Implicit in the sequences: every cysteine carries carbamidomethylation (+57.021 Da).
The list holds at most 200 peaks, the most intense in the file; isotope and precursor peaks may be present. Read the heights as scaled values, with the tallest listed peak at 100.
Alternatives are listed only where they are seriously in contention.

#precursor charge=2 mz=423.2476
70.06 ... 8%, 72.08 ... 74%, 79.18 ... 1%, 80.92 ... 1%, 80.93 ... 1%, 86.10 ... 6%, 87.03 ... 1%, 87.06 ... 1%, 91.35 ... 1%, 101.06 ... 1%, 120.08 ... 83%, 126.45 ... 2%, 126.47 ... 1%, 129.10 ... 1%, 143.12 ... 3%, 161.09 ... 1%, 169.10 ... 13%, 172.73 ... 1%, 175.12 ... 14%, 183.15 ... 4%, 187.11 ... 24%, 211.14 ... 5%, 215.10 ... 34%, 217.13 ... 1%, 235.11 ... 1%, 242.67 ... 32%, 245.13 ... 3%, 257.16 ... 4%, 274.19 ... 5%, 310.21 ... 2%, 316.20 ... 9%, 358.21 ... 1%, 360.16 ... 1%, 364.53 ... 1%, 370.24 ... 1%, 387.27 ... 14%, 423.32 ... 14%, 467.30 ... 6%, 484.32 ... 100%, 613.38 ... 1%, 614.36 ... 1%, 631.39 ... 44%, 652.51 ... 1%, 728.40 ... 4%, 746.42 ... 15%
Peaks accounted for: 70.06 immonium P | 72.08 immonium V | 86.10 immonium L/I | 120.08 immonium F | 175.12 y1 | 183.15 int. PI-CO | 187.11 a2 | 211.14 int. PI | 215.10 b2 | 217.13 int. FP-CO | 242.67 y4++ | 245.13 int. FP | 257.16 y2-NH3 | 274.19 y2 | 310.21 int. PIV | 316.20 y5++ | 358.21 int. FPI | 360.16 int. DFP | 370.24 y3-NH3 | 387.27 y3 | 467.30 y4-NH3 | 484.32 y4 | 614.36 y5-NH3 | 631.39 y5 | 728.40 y6-H2O | 746.42 y6
Sequence: VDFPIVR
Assignment confidence: very strong
Modified residues: none; Theoretical neutral mass: 844.4807 Da; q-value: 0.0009; Measured neutral mass: 844.481 Da; Peptide ends: one end was not made by the enzyme; Order taken from the database: none

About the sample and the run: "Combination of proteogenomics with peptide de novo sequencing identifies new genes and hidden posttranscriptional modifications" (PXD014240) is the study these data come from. In terms of species, the sample is from Sordaria macrospora. Conditions of this sample: strain: R19027 (wild type); genotype: wild type; genome: PRJNA391581; material: mycelium; time: 7 days; medium: BMM liquid medium; method: trypsin digestion, pH 8. For digestion, trypsin was used.